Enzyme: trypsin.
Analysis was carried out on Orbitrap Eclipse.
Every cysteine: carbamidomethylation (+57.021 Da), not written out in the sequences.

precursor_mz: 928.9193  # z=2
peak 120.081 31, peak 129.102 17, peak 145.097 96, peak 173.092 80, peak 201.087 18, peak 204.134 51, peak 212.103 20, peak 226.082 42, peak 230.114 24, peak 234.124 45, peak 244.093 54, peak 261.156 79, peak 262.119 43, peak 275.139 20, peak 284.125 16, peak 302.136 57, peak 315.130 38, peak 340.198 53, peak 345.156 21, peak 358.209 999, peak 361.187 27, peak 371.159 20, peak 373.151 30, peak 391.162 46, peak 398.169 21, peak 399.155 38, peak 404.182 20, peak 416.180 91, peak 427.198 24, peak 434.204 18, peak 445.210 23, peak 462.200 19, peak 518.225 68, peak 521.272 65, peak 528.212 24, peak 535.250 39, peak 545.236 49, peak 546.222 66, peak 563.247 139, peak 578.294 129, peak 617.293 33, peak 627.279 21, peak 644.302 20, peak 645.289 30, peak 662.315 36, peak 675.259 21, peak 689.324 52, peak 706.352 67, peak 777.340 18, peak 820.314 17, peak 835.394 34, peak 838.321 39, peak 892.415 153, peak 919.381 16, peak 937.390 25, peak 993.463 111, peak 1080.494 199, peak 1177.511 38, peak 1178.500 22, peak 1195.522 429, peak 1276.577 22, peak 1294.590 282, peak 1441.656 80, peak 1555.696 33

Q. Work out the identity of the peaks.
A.
| m/z | ion |
|---|---|
| 204.134 | y2+ |
| 261.156 | y3+ |
| 358.209 | y4+ |
| 521.272 | y5+ |
| 578.294 | y6+ |
| 706.352 | y7+ |
| 835.394 | y8+ |
| 892.415 | y9+ |
| 993.463 | y10+ |
| 1080.494 | y11+ |
| 1195.522 | y12+ |
| 1294.590 | y13+ |
| 1441.656 | y14+ |
| 1555.696 | y15+ |
| 173.092 | b2+ |
| 302.136 | b3+ |
| 416.180 | b4+ |
| 563.247 | b5+ |
| 662.315 | b6+ |
| 777.340 | b7+ |
| 129.102 | y1-H2O+ |
| 340.198 | y4-H2O+ |
| 689.324 | y7-NH3+ |
| 1177.511 | y12-H2O+ |
| 1178.500 | y12-NH3+ |
| 1276.577 | y13-H2O+ |
| 284.125 | b3-H2O+ |
| 398.169 | b4-H2O+ |
| 399.155 | b4-NH3+ |
| 545.236 | b5-H2O+ |
| 546.222 | b5-NH3+ |
| 644.302 | b6-H2O+ |
| 645.289 | b6-NH3+ |
| 145.097 | a2+ |
| 535.250 | a5+ |
| 201.087 | AE internal |
| 212.103 | PGG internal |
| 226.082 | EN-H2O internal |
| 234.124 | NF-CO internal |
| 244.093 | EN internal |
| 262.119 | NF internal |
| 315.130 | AEN internal |
| 361.187 | NFV internal |
| 373.151 | ENF-H2O internal |
| 391.162 | ENF internal |
| 462.200 | AENF internal |
| 120.081 | F immonium |

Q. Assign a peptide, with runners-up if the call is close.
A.
#1 TAENFVN[Deamidated]STGEQGYPGGK | 0.99

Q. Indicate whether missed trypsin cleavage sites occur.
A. There are none.

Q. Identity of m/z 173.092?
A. m/z 173.092 represents b2+, namely the first 2 residues (TA), charge 1+.

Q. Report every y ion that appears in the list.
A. y2, y3, y4, y5, y6, y7, y8, y9, y10, y11, y12, y13, y14 and y15.